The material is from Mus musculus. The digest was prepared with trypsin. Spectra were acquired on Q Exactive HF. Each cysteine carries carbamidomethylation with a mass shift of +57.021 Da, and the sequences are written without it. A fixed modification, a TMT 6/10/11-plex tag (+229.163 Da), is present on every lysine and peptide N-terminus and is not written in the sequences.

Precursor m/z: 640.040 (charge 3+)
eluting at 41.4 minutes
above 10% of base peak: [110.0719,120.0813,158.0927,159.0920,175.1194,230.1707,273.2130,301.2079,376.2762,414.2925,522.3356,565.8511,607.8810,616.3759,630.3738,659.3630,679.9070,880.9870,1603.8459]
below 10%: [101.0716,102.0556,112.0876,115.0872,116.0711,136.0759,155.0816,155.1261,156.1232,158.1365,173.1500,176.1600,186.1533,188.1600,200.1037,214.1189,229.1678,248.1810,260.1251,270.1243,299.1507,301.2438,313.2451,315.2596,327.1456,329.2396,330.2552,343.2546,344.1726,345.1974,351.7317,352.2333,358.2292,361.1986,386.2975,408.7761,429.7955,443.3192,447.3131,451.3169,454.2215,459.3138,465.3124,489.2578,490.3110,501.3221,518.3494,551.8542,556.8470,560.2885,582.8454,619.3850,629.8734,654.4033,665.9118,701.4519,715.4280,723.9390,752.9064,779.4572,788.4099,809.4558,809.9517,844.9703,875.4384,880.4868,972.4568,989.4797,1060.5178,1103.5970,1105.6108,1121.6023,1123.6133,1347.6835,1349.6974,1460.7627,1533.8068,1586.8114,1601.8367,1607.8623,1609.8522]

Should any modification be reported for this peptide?
None.

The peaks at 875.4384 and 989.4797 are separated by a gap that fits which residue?
A gap of 114.0413 fits asparagine (N), residue mass 114.0429.

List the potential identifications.
1. ALSKANSEVAQWR (0.99)

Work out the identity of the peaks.
whole tag 230.17
b8++ 630.37
y1 175.12
imm. W 159.09
b1 301.21
a1 273.21
b9++ 679.91
y1-NH3 158.09
y5 659.36
b7++ 565.85
b2 414.29
b6++ 522.34
b10++ 715.43
y9 1060.52
y2-NH3 344.17
b4++ 429.80
y7 875.44
y8 989.48
b3 501.32
imm. Q 101.07
imm. R-NH3 112.09
y11++ 752.91
imm. E 102.06
b5++ 465.31
b11++ 779.46
a2 386.30
y6 788.41
y12++ iso1 809.95
y3 489.26
y2 361.20
b7-H2O++ 556.85
y8-NH3 972.46
y12++ 809.46

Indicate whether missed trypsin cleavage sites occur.
1, located after K4.

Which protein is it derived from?
Myosin-2 (Myh2, G3UW82), residues 1367 to 1379; number of other genes with the same peptide: 3.

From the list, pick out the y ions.
y1, y2, y3, y5, y6, y7, y8, y9, y11 and y12.